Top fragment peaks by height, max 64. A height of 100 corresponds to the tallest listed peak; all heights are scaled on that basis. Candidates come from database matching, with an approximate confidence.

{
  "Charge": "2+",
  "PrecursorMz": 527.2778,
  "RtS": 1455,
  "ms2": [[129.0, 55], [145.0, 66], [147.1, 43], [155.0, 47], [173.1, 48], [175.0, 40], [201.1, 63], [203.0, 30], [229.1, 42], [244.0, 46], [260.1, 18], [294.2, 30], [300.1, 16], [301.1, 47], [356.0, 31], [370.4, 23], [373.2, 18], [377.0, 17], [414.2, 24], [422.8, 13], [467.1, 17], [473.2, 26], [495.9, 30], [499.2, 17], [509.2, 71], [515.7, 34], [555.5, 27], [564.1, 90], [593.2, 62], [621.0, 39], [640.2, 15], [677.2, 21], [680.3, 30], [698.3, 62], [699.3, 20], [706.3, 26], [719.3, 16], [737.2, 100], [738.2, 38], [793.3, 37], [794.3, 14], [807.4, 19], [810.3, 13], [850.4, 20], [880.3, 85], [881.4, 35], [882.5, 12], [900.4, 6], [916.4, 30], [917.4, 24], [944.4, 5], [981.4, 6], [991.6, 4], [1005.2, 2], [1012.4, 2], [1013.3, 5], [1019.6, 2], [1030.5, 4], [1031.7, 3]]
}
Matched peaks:
147.1 y(1) +K
244.0 y(2) +P
301.1 y(3) +G
414.2 y(4) +L
698.3 y(8)
916.4 y(9) +W[Dioxidation]
356.0 b(2) +HW[Dioxidation]
640.2 b(6)
810.3 b(8) +LG
129.0 y(1)-H2O
499.2 a(5)
699.3 y(8) 13C
First choice: HW[Dioxidation]GGGILGPK - 0.90
Precursor mass error: +0.7 ppm
Intensity explained: 23%
Observed mass: 1052.541 Da

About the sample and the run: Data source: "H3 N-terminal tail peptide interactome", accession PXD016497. The sample was sourced from Xenopus laevis. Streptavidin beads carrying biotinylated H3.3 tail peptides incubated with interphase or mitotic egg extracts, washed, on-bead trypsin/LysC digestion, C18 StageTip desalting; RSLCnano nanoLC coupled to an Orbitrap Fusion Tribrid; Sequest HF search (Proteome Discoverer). Protease for the digest: trypsin. Ions fragmented via HCD. The fragment scans are low resolution (about ±0.5 m/z).